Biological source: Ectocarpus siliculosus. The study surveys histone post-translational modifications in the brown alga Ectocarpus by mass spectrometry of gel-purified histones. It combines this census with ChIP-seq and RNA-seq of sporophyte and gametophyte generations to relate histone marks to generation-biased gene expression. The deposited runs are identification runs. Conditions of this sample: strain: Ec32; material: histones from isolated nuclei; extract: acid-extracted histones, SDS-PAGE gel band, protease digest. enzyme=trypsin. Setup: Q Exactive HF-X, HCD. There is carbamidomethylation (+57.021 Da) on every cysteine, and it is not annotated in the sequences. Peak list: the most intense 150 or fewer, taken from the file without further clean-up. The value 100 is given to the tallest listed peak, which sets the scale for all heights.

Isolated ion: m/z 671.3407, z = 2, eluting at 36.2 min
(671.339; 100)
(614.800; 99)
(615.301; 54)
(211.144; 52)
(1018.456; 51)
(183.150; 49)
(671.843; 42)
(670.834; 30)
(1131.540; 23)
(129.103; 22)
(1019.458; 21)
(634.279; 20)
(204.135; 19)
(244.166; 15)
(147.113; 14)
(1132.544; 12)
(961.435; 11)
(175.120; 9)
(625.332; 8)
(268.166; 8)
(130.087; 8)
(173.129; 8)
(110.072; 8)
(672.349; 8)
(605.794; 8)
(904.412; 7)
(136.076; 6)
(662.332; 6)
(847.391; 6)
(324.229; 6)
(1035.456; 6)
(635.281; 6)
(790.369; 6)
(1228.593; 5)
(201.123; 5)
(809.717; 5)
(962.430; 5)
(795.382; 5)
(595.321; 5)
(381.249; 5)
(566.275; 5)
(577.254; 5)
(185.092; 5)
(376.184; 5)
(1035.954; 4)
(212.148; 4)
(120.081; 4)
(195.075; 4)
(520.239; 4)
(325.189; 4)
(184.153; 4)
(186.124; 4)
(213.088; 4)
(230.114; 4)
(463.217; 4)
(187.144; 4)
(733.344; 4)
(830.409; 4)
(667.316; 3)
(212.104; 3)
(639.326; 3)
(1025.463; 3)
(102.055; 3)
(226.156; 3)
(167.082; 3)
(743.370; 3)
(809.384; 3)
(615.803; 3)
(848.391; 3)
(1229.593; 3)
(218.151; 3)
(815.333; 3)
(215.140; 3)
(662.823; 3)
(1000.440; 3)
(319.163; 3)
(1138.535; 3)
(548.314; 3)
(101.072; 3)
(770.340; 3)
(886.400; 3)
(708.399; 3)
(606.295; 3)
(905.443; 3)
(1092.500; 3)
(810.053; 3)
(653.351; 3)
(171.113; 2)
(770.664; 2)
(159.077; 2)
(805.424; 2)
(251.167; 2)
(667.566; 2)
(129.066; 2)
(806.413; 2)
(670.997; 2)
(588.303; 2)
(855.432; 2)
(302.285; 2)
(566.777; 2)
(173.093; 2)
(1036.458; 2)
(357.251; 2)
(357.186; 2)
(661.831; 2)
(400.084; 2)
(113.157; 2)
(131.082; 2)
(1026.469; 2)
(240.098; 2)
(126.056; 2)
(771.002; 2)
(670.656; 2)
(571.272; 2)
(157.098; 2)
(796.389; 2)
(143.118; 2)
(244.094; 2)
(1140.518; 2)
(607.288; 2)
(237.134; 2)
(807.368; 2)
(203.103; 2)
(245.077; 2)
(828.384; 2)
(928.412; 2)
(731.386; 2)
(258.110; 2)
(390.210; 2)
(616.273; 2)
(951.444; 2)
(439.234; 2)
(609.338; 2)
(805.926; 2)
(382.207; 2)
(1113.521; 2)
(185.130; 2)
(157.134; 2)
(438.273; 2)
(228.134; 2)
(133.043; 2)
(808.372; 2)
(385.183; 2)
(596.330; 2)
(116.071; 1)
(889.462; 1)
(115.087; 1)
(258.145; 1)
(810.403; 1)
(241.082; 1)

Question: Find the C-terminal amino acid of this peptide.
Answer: Lysine, K.

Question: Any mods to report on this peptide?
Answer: No, there is none to report.

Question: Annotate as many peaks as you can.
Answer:
671.34 parent^2
614.80 y16^2
615.30 y16^2 13C
211.14 b2
1018.46 y14
183.15 a2
671.84 parent^2 13C
1131.54 y15
129.10 y1-H2O
1019.46 y14 13C
634.28 y8
204.14 y2
147.11 y1
1132.54 y15 13C
961.44 y13
268.17 PLG internal
130.09 y1-NH3
672.35 parent^2 13C2
605.79 y16-H2O^2
904.41 y12
662.33 parent-H2O^2
847.39 y11
324.23 b3
635.28 y8 13C
790.37 y10
1228.59 y16
962.43 y13 13C
381.25 b4
566.28 y15^2
577.25 y7
376.18 y4
212.15 b2 13C
520.24 y6
325.19 PLGG internal
184.15 a2 13C
186.12 y2-H2O
463.22 y5
733.34 y9
615.80 y16^2 13C2
848.39 y11 13C
1229.59 y16 13C
662.82 parent-NH3^2
1000.44 y14-H2O
319.16 y3
886.40 y12-H2O
708.40 b9
606.30 y16-H2O^2 13C
171.11 LG internal
566.78 y15^2 13C
157.10 GV internal
143.12 LG-CO internal
616.27 y8-H2O
439.23 PLGGGG internal
609.34 b8
382.21 PLGGG internal
1113.52 y15-H2O
438.27 b5
228.13 LGG internal

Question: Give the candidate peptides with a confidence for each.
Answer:
  IPLGGGGGVGGGSGDGK (high, 99%)

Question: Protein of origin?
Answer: Small heat shock protein heat shock protein 20 (HSP20, D7FUU6), residues 175 to 191.